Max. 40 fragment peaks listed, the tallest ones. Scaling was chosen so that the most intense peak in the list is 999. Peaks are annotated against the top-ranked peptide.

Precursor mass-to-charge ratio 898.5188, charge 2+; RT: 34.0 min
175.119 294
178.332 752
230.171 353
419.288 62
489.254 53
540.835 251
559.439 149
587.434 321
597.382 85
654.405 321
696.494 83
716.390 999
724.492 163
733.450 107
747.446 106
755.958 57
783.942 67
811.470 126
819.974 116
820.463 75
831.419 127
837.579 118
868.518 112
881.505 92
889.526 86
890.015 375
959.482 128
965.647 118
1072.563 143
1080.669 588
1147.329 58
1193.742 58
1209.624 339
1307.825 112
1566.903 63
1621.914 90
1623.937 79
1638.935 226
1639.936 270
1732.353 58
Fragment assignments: y1 = 175.119, y3 = 489.254, y5 = 716.390, y6 = 831.419, y7 = 959.482, y8 = 1072.563, y9 = 1209.624, b1 = 587.434, b2 = 724.492, b3 = 837.579, b4 = 965.647, b5 = 1080.669, b5++ = 540.835, b6 = 1193.742, b6++ = 597.382, b7++ = 654.405, b8++ = 747.446, b9 = 1621.914, b9++ = 811.470, a1 = 559.439, a2 = 696.494, prec-H2O++ = 889.526, prec-NH3++ = 890.015, intact tag = 230.171
Assignment: [+229.1629]-K[+229.1629]HIQDLNWQR
Posterior probability: 99%
Modifications: a TMT 6/10/11-plex tag on the N-terminus and a TMT 6/10/11-plex tag on K1
Elemental formula: C75[13C]8H132N22[15N]2O20
Theoretical neutral mass: 1795.0259 Da
Share of listed intensity explained: 70%
From protein: Pre-mRNA-splicing factor SPF27 (BCAS2, O75934)
Location: 158-167
Precursor neutral mass: 1795.023 Da

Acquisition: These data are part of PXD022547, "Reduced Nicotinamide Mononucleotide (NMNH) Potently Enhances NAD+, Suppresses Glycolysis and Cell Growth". The sample is from Homo sapiens. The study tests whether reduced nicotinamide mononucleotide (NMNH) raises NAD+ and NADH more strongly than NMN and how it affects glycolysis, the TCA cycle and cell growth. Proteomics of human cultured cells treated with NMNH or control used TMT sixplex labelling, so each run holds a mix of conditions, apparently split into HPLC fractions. Sample conditions: material: cultured cells. Digestion enzyme: trypsin. Instrument = Orbitrap Fusion Lumos; fragmentation = HCD.